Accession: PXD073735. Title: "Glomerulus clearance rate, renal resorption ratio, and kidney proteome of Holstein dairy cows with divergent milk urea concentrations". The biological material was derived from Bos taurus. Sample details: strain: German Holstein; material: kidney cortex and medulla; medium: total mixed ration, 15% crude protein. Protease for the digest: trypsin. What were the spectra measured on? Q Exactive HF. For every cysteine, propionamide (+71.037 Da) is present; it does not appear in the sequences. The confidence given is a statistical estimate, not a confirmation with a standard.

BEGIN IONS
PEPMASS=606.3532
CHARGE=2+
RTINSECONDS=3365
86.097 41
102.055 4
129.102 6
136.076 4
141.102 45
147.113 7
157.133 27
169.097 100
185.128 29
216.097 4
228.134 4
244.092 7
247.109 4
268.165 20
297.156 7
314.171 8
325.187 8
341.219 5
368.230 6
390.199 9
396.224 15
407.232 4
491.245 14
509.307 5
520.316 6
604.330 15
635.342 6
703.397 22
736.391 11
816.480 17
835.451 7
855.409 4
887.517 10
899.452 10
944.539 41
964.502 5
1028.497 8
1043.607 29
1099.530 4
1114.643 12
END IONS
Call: PAVGAIVLTGGEK
Conf.: 0.99
Other possibilities: -
Mods: none | Chemical formula: C54H94N14O17 | Calculated monoisotopic mass: 1210.6921 Da | Explained intensity: 85% | Cleavages seen: 10 of 12 | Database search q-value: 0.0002 | Specificity: one end was not made by the enzyme
Fragment assignments: 169.097 b2+, 141.102 a2+, 86.097 imm. L/I, 944.539 y10+, 185.128 internal AI, 1043.607 y11+, 157.133 internal AI-CO, 703.397 y7+, 268.165 b3+, 816.480 y8+, 604.330 y6+, 396.224 b5+, 491.245 y5+, 1114.643 y12+, 887.517 y9+, 390.199 y4+, 325.187 b4+, 147.113 y1+, 244.092 internal GGE, 368.230 a5+, 129.102 y1-H2O+, 341.219 internal VGAI, 509.307 b6+, 102.055 imm. E, 216.097 internal TGG, 228.134 internal AVG